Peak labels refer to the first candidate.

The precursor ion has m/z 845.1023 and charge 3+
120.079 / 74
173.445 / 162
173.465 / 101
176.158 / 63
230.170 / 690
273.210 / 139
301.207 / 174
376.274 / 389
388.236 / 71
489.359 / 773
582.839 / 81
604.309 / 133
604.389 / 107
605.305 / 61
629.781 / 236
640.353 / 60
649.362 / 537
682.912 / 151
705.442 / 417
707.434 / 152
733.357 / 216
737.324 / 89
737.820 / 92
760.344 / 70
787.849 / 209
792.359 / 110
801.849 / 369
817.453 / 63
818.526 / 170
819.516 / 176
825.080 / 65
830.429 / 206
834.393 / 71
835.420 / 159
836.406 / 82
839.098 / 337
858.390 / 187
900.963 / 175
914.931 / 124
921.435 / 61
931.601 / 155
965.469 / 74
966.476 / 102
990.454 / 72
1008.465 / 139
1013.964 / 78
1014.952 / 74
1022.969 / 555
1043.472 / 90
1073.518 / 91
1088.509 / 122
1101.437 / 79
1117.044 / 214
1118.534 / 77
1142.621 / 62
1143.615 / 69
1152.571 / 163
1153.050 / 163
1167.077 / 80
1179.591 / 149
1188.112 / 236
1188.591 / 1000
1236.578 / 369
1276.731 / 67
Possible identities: not identified
Observed mass: 2532.285 Da

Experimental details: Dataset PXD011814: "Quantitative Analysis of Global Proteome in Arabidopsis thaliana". This one is from Arabidopsis thaliana. Liquid nitrogen grinding, urea lysis, TCA precipitation, trypsin digestion, TMT 6-plex labelling, high pH RP-HPLC into 18 fractions, nanoLC-MS/MS on Q Exactive with EASY-nLC 1000. Sample details: material: seedling. Cleavage enzyme: trypsin. MS/MS on Q Exactive, fragmentation by HCD.